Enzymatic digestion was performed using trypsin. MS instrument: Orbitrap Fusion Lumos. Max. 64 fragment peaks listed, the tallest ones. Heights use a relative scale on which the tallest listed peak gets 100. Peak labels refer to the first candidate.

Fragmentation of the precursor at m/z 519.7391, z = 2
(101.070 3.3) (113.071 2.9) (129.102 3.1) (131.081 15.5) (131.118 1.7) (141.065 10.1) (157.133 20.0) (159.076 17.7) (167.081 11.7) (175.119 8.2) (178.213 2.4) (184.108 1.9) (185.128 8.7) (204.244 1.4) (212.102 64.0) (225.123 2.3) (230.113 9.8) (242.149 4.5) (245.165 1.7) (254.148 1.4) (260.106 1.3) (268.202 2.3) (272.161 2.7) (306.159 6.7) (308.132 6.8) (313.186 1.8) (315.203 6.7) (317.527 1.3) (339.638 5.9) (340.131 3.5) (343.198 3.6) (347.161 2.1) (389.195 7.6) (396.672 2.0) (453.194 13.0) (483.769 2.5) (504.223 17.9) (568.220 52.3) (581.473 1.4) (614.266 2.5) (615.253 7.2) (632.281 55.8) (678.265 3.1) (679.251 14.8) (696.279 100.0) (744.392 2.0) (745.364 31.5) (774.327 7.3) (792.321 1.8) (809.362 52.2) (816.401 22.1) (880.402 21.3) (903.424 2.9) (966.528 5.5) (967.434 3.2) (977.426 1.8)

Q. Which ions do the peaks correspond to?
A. 101.070 [Q immonium]; 131.081 [a2]; 141.065 [b2-H2O]; 157.133 [int. AL-CO]; 159.076 [b2]; 175.119 [y1]; 185.128 [int. AL]; 212.102 [b3-H2O]; 230.113 [b3]; 242.149 [int. LQ]; 254.148 [int. SAL-H2O]; 272.161 [int. SAL]; 306.159 [y2]; 313.186 [int. ALQ]; 315.203 [a4]; 339.638 [y5-H2O^2]; 340.131 [y5-NH3^2]; 343.198 [b4]; 389.195 [y3-CH4SO]; 396.672 [y6-NH3^2]; 453.194 [y3]; 504.223 [y4-CH4SO]; 568.220 [y4]; 632.281 [y5-CH4SO]; 678.265 [y5-H2O]; 679.251 [y5-NH3]; 696.279 [y5]; 745.364 [y6-CH4SO]; 809.362 [y6]; 816.401 [y7-CH4SO]; 880.402 [y7]; 967.434 [y8]

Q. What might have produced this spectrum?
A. {"ASALQDM[Oxidation]MR": "95%", "ASALQDMM[Oxidation]R": "5%"}
Localization is not certain.

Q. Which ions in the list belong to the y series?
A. y1, y2, y3, y4, y5, y6, y7 and y8.

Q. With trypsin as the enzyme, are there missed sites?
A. Count: 0.